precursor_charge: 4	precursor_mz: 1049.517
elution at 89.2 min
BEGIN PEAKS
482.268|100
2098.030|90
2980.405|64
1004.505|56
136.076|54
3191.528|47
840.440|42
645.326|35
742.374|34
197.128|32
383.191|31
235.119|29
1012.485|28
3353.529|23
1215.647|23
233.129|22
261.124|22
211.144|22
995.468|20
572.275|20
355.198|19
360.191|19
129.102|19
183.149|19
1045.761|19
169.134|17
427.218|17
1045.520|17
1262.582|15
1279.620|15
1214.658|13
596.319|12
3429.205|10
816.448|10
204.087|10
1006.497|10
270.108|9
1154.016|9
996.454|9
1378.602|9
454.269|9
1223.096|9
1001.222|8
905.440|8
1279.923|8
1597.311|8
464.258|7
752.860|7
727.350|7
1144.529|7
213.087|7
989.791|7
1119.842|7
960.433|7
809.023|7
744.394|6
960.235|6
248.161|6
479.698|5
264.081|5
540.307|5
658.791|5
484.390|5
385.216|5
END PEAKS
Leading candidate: VPYPN(deam)GIVYPLPLTDIHNSLAADNDKNSYGDLMNPHTK (confidence 0.85)
Molecular formula: C187H284N48O60S
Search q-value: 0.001
Species: Plasmodium falciparum
Order taken from the database: V1-P2, P4-N5, G6-I7, V8-Y9, P10-L11, P12-A21, A22-D25, K26-N27, S28-Y29, G30-D31, T37-K38
Interpreted peaks:
BEGIN PEAKS
482.268|100 = y4
2098.030|90 = precursor²⁺
2980.405|64 = n/a
1004.505|56 = b9
136.076|54 = Y immonium
3191.528|47 = y29
840.440|42 = y7
645.326|35 = internal PN(deam)GIVY
742.374|34 = b7
197.128|32 = b2
383.191|31 = internal PN(deam)GI
235.119|29 = internal PH
1012.485|28 = y9
3353.529|23 = n/a
1215.647|23 = n/a
233.129|22 = y4-NH3²⁺
261.124|22 = internal PY
211.144|22 = internal PL
995.468|20 = y9-NH3
572.275|20 = b5
355.198|19 = n/a
360.191|19 = b3
129.102|19 = y1-H2O
183.149|19 = internal PL-CO
1045.761|19 = n/a
169.134|17 = a2
427.218|17 = internal PLTD
1045.520|17 = n/a
1262.582|15 = y11
1279.620|15 = n/a
1214.658|13 = b11
596.319|12 = y5
3429.205|10 = n/a
816.448|10 = n/a
204.087|10 = n/a
1006.497|10 = n/a
270.108|9 = internal PN(deam)G
1154.016|9 = n/a
996.454|9 = n/a
1378.602|9 = n/a
454.269|9 = n/a
1223.096|9 = n/a
1001.222|8 = n/a
905.440|8 = n/a
1279.923|8 = n/a
1597.311|8 = n/a
464.258|7 = y4-H2O
752.860|7 = y13²⁺
727.350|7 = y6
1144.529|7 = y21-NH3²⁺
213.087|7 = internal PN(deam)
989.791|7 = n/a
1119.842|7 = n/a
960.433|7 = y17²⁺
809.023|7 = n/a
744.394|6 = n/a
960.235|6 = n/a
248.161|6 = y2
479.698|5 = n/a
264.081|5 = n/a
540.307|5 = n/a
658.791|5 = n/a
484.390|5 = n/a
385.216|5 = y3
END PEAKS

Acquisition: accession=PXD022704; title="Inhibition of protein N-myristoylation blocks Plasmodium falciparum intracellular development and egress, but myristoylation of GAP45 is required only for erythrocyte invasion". Sample from Plasmodium falciparum 3D7. Conditions of this sample: strain: 3D7; material: schizont-stage parasites (saponin-lysed infected erythrocytes); treatment: vehicle (DMSO); time: 11 hours labelling, 34 to 45 hours post-invasion; medium: RPMI 1640 with Albumax II; extract: YnMyr-labelled proteins, neutravidin enriched. The proteins underwent trypsin digestion. The instrument used was Q Exactive.